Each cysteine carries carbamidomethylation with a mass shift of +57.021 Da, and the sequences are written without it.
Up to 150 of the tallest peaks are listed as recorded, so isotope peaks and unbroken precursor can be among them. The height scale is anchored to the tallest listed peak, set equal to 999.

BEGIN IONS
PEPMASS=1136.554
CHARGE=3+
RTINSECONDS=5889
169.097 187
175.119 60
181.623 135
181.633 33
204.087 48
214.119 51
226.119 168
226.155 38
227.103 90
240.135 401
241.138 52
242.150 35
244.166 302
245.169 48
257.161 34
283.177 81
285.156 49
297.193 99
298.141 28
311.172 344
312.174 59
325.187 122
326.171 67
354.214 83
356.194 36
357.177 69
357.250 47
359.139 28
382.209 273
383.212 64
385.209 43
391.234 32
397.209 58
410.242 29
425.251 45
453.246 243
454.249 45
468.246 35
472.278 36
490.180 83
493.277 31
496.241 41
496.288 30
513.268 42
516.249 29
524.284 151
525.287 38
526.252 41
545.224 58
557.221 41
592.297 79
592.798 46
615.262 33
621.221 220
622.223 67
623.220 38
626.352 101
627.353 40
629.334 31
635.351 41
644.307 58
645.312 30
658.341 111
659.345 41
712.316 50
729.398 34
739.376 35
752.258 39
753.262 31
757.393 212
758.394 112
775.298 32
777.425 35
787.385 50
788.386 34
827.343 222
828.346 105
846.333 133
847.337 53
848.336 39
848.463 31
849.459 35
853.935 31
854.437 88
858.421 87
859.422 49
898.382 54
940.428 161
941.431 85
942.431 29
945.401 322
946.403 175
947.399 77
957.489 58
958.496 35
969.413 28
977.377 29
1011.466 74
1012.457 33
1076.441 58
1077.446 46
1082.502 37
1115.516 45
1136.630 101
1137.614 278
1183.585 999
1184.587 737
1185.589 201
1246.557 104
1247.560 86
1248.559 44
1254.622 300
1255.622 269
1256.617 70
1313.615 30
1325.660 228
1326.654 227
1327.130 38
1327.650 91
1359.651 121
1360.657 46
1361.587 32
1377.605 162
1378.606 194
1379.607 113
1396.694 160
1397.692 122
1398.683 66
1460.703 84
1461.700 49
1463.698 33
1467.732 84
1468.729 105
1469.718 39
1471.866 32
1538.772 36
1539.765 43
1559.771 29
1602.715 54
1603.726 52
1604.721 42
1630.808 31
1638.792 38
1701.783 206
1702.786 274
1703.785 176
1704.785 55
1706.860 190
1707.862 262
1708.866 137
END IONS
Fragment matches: 214.119 -> internal-AAA | 226.119 -> internal-PGA | 226.155 -> y2-H2O | 240.135 -> internal-PAA | 241.138 -> internal-PAA 13C | 242.150 -> b2 | 244.166 -> y2 | 245.169 -> y2 13C | 285.156 -> internal-AAAA | 298.141 -> internal-APE | 311.172 -> internal-PAAA | 312.174 -> internal-PAAA 13C | 325.187 -> internal-PGAV | 326.171 -> internal-PEV | 357.177 -> b3 | 357.250 -> y3 | 359.139 -> internal-PM[Oxidation]GG | 382.209 -> internal-PAAAA | 383.212 -> internal-PAAAA 13C | 385.209 -> internal-DVGL | 397.209 -> internal-APEV | 453.246 -> internal-PAAAAA | 454.249 -> internal-PAAAAA 13C | 472.278 -> y4 | 490.180 -> internal-PM[Oxidation]GGM | 493.277 -> internal-PGAVPA | 496.241 -> b5-NH3 | 513.268 -> b5 | 526.252 -> internal-PEVAE | 592.297 -> y11²⁺ | 592.798 -> y11²⁺ 13C | 621.221 -> internal-PM[Oxidation]GGMM | 622.223 -> internal-PM[Oxidation]GGMM 13C | 626.352 -> b6 | 627.353 -> b6 13C | 658.341 -> y6 | 659.345 -> y6 13C | 729.398 -> a7 | 739.376 -> b7-H2O | 757.393 -> b7 | 758.394 -> b7 13C | 787.385 -> y7 | 788.386 -> y7 13C | 853.935 -> y18²⁺ | 854.437 -> b8 | 858.421 -> y8 | 859.422 -> y8 13C | 957.489 -> y9 | 958.496 -> y9 13C | 1115.516 -> b11 | 1183.585 -> y11 | 1184.587 -> y11 13C | 1185.589 -> y11 13C2 | 1246.557 -> b12 | 1247.560 -> b12 13C | 1248.559 -> b12 13C2 | 1254.622 -> y12 | 1255.622 -> y12 13C | 1256.617 -> y12 13C2 | 1313.615 -> b13-CH4SO | 1325.660 -> y13 | 1326.654 -> y13 13C | 1327.650 -> y13 13C2 | 1377.605 -> b13 | 1378.606 -> b13 13C | 1379.607 -> b13 13C2 | 1396.694 -> y14 | 1397.692 -> y14 13C | 1398.683 -> y14 13C2 | 1467.732 -> y15 | 1468.729 -> y15 13C | 1538.772 -> y16 | 1539.765 -> y16 13C | 1602.715 -> b16 | 1603.726 -> b16 13C | 1604.721 -> b16 13C2 | 1701.783 -> b17 | 1702.786 -> b17 13C | 1703.785 -> b17 13C2 | 1704.785 -> b17 13C3 | 1706.860 -> y18 | 1707.862 -> y18 13C | 1708.866 -> y18 13C2
Candidate: IQDVGLMPM[Oxidation]GGMMPGAVPAAAAAAPEVAEGEDIPK - 0.55 / IQDVGLMPMGGM[Oxidation]MPGAVPAAAAAAPEVAEGEDIPK - 0.40
The fragments leave the site open.
Observed mass: 3406.640 Da
Probable second peptide in the scan: ESSLILAVTPANMDLANSDALK [z=2] - 1359.651 -> y13 | 1460.703 -> y14 | 1559.771 -> y15 | 1630.808 -> y16

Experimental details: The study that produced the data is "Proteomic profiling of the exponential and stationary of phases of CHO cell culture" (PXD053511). The sample comes from Cricetulus griseus. Cells treated briefly with cycloheximide, pelleted, RIPA lysis with sonication, semi-automated SP3 tryptic digestion; nano-LC C18 (50 cm PepMap) 140 min gradient, Orbitrap Eclipse positive-mode DDA with HCD, Orbitrap MS2. Proteolytic enzyme: trypsin. Spectra from Orbitrap Eclipse, fragmentation method HCD.